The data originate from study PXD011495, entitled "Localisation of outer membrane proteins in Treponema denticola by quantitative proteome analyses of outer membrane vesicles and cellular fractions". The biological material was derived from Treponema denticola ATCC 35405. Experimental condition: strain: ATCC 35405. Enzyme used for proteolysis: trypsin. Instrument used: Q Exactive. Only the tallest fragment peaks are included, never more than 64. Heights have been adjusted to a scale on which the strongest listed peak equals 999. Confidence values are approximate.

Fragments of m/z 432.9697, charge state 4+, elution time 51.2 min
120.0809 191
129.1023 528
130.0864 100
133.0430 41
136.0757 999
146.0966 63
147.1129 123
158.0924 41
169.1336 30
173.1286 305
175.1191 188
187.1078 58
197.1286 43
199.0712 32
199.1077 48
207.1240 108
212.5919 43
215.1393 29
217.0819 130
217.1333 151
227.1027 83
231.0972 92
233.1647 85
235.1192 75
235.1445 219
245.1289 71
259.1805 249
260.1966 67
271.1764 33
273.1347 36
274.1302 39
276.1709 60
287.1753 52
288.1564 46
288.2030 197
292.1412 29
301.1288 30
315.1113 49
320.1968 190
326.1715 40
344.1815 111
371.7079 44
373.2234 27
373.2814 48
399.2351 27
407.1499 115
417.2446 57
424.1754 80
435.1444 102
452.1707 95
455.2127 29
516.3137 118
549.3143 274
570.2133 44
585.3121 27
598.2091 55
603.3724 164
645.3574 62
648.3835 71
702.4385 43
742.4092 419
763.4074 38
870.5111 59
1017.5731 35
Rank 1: C(+57.02)GPHYPFKPEVELR
Confidence: 99%
Competing matches: -
Modifications: carbamidomethylation on C1
Elemental formula: C79H117N21O21S
Precursor mass error: +2.5 ppm
Explained intensity: 40%
Bond coverage: 10 of 13
Observed mass: 1727.850 Da
Residues the ladder does not order: C1-P3, Y5-P6
Fragment assignments: y1 = 175.12 | y2 = 288.20 | y3 = 417.24 | y4 = 516.31 | y5 = 645.36 | y6 = 742.41 | y6^2 = 371.71 | y7 = 870.51 | y8 = 1017.57 | b3 = 315.11 | b4 = 452.17 | y1-NH3 = 158.09 | y2-NH3 = 271.18 | y3-H2O = 399.24 | a1 = 133.04 | a4 = 424.18 | internal GPH = 292.14 | internal PEV = 326.17 | internal PFK = 373.22 | internal PEVE = 455.21 | immonium F = 120.08 | immonium Y = 136.08